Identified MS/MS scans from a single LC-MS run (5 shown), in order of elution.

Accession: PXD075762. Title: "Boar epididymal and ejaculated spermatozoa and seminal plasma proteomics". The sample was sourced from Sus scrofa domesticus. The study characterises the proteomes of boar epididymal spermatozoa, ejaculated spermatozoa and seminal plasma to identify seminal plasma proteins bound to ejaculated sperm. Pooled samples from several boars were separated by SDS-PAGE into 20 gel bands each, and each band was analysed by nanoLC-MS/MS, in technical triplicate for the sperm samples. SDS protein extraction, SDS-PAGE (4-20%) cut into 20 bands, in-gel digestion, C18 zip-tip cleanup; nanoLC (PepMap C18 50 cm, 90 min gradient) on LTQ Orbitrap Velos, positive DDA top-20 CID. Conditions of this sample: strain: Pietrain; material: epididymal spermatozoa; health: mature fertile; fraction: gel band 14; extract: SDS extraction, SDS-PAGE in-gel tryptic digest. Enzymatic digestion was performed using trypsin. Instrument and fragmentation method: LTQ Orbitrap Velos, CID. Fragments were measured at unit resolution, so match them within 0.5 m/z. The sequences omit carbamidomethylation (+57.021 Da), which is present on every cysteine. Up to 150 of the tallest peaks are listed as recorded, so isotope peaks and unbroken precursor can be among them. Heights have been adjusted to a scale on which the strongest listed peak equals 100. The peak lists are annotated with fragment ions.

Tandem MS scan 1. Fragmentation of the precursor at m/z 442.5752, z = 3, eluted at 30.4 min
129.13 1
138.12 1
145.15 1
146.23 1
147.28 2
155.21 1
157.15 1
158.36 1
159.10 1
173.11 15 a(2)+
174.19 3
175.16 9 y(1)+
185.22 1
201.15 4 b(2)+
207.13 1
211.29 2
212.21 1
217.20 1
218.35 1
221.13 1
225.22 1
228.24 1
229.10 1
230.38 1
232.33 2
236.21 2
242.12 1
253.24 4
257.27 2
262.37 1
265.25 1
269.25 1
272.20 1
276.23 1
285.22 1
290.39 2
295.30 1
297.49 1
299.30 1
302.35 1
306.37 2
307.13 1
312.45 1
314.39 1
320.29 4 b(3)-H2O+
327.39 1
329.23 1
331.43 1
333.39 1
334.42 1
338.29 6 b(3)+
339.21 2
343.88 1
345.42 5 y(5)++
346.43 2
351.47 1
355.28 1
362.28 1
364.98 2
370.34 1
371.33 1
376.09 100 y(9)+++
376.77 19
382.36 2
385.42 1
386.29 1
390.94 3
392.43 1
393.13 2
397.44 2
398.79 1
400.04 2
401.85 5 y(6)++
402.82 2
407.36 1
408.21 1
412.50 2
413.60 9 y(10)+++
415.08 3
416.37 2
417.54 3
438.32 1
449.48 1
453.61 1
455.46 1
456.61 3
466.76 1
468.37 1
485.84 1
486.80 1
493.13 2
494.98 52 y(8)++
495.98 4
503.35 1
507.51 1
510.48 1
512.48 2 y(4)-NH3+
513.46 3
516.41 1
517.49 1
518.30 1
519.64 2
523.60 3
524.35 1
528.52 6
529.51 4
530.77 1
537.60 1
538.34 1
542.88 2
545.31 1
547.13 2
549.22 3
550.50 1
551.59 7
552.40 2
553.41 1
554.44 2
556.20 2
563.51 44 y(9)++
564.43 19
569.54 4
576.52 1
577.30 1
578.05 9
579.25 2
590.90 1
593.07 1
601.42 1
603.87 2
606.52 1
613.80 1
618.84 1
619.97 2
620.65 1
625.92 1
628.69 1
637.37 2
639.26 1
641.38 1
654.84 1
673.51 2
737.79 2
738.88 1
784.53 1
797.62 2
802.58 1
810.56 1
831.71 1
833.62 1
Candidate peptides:
* SLHDALCVVRR - good
PTMs: only the fixed ones

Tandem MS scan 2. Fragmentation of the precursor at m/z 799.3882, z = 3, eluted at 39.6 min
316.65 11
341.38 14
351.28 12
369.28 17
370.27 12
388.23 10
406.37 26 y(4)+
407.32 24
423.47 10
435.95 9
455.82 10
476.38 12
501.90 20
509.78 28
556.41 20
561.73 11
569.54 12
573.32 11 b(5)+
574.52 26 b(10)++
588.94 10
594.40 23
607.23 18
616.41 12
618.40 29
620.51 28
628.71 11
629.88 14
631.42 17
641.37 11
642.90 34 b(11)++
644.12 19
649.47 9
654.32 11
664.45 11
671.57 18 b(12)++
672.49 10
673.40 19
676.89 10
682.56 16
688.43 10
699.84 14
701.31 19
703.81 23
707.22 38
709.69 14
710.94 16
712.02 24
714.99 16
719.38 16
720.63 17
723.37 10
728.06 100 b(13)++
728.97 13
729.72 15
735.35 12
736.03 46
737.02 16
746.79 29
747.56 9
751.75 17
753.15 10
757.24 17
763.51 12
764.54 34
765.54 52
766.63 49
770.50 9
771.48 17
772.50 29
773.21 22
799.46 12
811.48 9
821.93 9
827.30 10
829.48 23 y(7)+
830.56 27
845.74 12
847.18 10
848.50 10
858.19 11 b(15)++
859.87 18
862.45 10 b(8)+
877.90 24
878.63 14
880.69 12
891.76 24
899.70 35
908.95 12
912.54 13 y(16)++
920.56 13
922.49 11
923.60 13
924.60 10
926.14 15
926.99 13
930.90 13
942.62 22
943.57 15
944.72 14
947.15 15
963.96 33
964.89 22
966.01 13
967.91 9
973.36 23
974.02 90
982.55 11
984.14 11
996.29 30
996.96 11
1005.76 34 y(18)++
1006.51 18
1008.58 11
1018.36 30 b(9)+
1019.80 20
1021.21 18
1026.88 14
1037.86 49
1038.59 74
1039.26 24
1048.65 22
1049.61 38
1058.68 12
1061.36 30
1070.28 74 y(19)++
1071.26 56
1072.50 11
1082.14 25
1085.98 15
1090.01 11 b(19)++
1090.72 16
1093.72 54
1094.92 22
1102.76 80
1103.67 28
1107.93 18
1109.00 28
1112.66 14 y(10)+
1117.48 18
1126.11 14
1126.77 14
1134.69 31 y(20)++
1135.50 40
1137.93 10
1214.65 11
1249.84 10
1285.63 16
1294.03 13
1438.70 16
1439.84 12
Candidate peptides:
* KEEGEAFAREHGLIFM[Oxidation]ETSAK - firm
PTMs: oxidation on M16

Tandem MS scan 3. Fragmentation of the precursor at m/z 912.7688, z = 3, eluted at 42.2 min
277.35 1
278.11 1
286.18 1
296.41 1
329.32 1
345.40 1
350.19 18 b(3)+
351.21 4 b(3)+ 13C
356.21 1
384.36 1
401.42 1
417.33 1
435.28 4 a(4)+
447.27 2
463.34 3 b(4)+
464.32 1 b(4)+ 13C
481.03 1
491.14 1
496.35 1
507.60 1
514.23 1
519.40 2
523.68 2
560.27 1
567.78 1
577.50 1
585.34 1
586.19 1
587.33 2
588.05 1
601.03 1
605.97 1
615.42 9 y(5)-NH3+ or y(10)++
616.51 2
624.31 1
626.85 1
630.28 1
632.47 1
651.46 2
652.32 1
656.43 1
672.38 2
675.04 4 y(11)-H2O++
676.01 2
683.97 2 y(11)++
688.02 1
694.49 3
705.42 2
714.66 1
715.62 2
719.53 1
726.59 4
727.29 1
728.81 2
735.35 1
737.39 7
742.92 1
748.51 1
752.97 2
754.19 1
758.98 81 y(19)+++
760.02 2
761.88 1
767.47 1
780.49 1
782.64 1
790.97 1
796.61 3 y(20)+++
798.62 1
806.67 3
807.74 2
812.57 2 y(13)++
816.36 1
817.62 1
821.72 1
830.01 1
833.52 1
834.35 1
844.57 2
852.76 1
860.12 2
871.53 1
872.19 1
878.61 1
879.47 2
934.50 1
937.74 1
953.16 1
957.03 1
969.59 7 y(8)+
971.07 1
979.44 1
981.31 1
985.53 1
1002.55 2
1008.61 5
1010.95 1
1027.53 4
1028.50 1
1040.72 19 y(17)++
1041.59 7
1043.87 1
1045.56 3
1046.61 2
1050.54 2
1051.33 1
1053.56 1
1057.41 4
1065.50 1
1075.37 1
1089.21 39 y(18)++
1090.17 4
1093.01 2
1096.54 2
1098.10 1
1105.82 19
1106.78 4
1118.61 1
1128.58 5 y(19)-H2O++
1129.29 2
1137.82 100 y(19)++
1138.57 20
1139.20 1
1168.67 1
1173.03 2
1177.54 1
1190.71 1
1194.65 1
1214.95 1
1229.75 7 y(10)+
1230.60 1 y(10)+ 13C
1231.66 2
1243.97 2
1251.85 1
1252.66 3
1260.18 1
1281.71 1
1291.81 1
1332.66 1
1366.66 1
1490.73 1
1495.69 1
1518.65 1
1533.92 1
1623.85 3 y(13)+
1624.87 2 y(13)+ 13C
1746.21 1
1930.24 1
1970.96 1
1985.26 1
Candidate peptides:
* SFDIPPPPM[Oxidation]DEKHPYYSSISKER - firm
PTMs: oxidation on M9

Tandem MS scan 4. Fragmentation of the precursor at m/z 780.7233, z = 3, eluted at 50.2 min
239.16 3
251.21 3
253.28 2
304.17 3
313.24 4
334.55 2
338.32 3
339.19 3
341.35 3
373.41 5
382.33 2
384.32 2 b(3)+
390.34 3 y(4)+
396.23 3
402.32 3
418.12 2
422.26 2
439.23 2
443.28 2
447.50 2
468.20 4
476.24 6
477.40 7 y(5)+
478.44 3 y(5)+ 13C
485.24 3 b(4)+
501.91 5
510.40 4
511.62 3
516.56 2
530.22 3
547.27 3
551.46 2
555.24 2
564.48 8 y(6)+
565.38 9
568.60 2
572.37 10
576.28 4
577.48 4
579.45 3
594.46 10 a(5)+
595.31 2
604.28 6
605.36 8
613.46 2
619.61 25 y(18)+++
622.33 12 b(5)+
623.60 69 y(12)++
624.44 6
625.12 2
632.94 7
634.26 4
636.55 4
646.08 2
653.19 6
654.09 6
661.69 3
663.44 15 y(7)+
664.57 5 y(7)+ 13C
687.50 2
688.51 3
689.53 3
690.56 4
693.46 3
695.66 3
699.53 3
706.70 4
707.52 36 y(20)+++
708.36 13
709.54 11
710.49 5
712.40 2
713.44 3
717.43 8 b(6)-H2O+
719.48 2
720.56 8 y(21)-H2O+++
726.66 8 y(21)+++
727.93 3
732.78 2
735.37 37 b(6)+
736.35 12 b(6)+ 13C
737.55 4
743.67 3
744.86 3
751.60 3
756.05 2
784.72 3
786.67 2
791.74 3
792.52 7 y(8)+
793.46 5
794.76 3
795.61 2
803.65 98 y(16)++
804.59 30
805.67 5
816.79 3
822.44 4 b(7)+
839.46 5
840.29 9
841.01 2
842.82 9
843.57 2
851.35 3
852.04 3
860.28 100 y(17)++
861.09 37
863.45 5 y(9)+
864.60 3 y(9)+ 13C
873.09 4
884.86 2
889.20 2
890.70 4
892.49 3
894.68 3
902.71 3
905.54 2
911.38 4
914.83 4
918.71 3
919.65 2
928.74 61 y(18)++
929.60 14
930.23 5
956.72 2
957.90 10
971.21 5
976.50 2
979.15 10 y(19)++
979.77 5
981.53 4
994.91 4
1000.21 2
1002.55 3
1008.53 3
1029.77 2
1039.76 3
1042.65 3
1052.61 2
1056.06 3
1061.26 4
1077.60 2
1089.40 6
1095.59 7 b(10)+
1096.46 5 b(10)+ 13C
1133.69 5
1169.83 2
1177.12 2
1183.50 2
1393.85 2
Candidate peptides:
* YGYTHLSTGDLLRAEVSSGSAR - firm
PTMs: none

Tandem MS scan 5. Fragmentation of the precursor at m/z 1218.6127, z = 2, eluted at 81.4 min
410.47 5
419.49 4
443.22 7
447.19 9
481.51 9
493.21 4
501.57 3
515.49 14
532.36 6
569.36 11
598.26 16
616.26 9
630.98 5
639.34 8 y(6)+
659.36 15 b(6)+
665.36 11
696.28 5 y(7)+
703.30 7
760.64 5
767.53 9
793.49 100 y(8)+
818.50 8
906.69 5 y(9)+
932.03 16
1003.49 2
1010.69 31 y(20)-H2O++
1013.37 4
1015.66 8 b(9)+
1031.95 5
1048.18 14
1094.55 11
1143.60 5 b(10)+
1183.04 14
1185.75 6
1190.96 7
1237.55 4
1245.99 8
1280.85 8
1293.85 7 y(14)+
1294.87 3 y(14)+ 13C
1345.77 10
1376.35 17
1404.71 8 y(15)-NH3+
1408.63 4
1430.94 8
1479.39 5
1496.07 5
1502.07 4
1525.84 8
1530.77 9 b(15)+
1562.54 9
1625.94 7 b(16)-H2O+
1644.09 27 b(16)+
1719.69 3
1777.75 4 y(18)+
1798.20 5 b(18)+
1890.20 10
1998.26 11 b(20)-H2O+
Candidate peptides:
* VLDALFPCVQGGTTAIPGAFGCGK - good
PTMs: only the fixed ones